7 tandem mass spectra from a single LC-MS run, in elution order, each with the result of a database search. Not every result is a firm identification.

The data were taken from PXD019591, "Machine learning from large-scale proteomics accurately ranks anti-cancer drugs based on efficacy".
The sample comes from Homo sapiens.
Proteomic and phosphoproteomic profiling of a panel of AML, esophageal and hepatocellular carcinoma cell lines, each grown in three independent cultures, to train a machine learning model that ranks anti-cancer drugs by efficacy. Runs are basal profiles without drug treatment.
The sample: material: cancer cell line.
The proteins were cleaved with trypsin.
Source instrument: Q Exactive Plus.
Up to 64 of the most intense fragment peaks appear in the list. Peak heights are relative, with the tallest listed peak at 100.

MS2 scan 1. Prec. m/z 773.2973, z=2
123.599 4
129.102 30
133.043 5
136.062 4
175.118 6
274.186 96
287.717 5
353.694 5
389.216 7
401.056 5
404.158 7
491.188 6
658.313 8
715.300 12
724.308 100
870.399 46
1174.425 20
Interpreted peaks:
175.118: y1+ +R
274.186: y2+ +V
389.216: y3+ +D
404.158: b3+ +KC(+57.02)D
491.188: b4+ +S
658.313: y6-H3PO4+
870.399: y8-H3PO4+
1174.425: b11-H3PO4+
724.308: parent-H3PO4++
133.043: imm C(cam)
Call: KC(+57.02)DSSPDS(+79.97)AEDVR, probability 0.95
Molecular formula: C56H93N18O29PS; Monoisotopic mass: 1544.5814 Da; Peptide ends: one end was not made by the enzyme

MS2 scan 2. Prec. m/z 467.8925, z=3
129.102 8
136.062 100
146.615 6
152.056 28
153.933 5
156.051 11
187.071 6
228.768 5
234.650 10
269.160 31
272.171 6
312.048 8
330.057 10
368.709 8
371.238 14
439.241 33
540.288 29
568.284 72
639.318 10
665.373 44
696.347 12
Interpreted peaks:
371.238: y3+ +PVR
234.650: y4++ +P
439.241: b5+
568.284: b6+ +E
639.318: b7+ +A
696.347: b8+ +G
269.160: y5-H3PO4++
665.373: y7-H3PO4+
368.709: y8-H3PO4++
540.288: a6+
187.071: internal GE
Call: RGPAGEAGAS(+79.97)PPVR, probability 0.99
Molecular formula: C55H93N20O21P; Monoisotopic mass: 1400.6562 Da; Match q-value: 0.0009; Peptide ends: one end was not made by the enzyme

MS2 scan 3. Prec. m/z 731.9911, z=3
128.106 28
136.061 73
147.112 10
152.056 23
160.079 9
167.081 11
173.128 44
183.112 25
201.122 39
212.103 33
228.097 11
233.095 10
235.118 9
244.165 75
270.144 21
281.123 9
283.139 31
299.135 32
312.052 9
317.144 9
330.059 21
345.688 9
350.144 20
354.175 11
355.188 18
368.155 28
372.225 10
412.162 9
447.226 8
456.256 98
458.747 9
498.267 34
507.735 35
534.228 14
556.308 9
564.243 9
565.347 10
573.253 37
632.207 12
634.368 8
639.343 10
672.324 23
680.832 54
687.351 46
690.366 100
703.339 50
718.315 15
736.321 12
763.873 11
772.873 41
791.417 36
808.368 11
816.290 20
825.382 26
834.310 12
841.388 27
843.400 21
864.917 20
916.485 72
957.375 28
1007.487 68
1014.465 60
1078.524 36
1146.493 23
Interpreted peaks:
456.256: y4+
690.366: y6+ +PH
345.688: y6++
791.417: y7+ +T
1007.487: y9+ +SE
1078.524: y10+ +A
680.832: y13++ +PGQ
772.873: y15++ +PS
864.917: y17++ +PS
212.103: b2+ +PN
299.135: b3+ +S
834.310: b8+
672.324: y13-NH3++
763.873: y15-H2O++
281.123: b3-H2O+
368.155: b4-H3PO4+
632.207: b6-H2O+
736.321: b8-H3PO4+
816.290: b8-H2O+
283.139: internal PGQ
354.175: internal PGQA
Call: PNSS(+79.97)PSPSPGQASETPHPRPS, probability 0.95
Molecular formula: C88H137N28O36P; Monoisotopic mass: 2192.9488 Da; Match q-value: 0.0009

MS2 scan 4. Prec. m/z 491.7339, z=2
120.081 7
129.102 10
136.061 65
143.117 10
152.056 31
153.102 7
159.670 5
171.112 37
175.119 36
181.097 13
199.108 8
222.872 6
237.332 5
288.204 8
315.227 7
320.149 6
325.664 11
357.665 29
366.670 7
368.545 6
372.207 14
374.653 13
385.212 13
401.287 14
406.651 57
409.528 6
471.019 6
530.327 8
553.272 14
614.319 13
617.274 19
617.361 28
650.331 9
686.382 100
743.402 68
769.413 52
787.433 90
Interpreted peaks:
175.119: y1+ +R
288.204: y2+ +L
401.287: y3+ +L
530.327: y4+ +E
617.361: y5+ +S
199.108: b2+ +PT
686.382: y6-H3PO4+
787.433: y7-H3PO4+
181.097: b2-H2O+
171.112: a2+
Call: PTS(+79.97)SELLR, probability 0.98
Molecular formula: C38H68N11O17P; Monoisotopic mass: 981.4532 Da; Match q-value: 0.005

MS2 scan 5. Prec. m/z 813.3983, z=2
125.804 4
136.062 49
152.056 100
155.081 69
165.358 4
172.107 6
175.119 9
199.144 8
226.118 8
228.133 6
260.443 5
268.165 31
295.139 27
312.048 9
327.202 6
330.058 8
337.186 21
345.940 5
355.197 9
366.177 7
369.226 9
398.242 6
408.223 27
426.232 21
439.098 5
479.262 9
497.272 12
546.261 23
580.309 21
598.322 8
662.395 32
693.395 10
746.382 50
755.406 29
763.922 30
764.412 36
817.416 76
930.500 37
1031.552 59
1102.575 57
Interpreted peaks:
175.119: y1+ +R
155.081: b2+ +PG
268.165: b3+ +L
355.197: b4+ +S
426.232: b5+ +A
497.272: b6+ +A
598.322: b7+ +T
546.261: y6-H3PO4+
746.382: y8-H3PO4+
817.416: y9-H3PO4+
930.500: y10-H3PO4+
1031.552: y11-H3PO4+
1102.575: y12-H3PO4+
337.186: b4-H2O+
408.223: b5-H2O+
479.262: b6-H2O+
580.309: b7-H2O+
693.395: b8-H2O+
327.202: a4+
398.242: a5+
764.412: parent-H3PO4++
228.133: internal LGG
Call: PGLSAATLASLGGTSS(+79.97)R, probability 0.35 / PGLSAATLASLGGTS(+79.97)SR, probability 0.35 / PGLSAATLASLGGT(+79.97)SSR, probability 0.20
Localization is not certain.

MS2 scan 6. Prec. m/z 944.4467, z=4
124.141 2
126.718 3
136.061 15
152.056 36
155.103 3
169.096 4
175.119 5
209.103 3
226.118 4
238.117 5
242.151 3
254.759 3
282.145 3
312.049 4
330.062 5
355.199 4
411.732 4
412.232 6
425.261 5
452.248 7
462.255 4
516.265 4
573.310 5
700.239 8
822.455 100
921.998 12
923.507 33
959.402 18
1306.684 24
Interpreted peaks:
175.119: y1+ +R
425.261: y3+ +HL
822.455: y7+
411.732: y7++
923.507: y8+ +T
462.255: y8++
1306.684: y13+
209.103: b2+ +AH
959.402: b9+
573.310: y11-NH3++
921.998: y19-H3PO4++
700.239: b7-H2O+
516.265: b11-H3PO4++
169.096: internal PA
226.118: internal GPA
242.151: internal LQ
355.199: internal PTGV
Call: AHSS(+79.97)PASLQLGAVS(+79.97)PGTLT(+79.97)PTGVVSGPAATPTAQHLR, probability 0.40 / AHS(+79.97)SPASLQLGAVS(+79.97)PGTLT(+79.97)PTGVVSGPAATPTAQHLR, probability 0.10 / AHSS(+79.97)PASLQLGAVS(+79.97)PGTLTPT(+79.97)GVVSGPAATPTAQHLR, probability 0.10 / AHSSPAS(+79.97)LQLGAVS(+79.97)PGTLT(+79.97)PTGVVSGPAATPTAQHLR, probability 0.05
Localization is not certain.

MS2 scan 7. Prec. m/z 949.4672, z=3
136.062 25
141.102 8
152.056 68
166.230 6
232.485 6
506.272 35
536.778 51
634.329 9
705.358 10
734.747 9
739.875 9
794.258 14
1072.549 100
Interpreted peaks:
506.272: y4+
634.329: y5+ +Q
705.358: y6+ +A
1072.549: y10+
536.778: y10++
Call: S(+79.97)PGSIFQPQLADVSPGLPAAQAQPSFR, probability 0.30 / SPGSIFQPQLADVS(+79.97)PGLPAAQAQPSFR, probability 0.25 / SPGS(+79.97)IFQPQLADVSPGLPAAQAQPSFR, probability 0.05
Localization is not certain.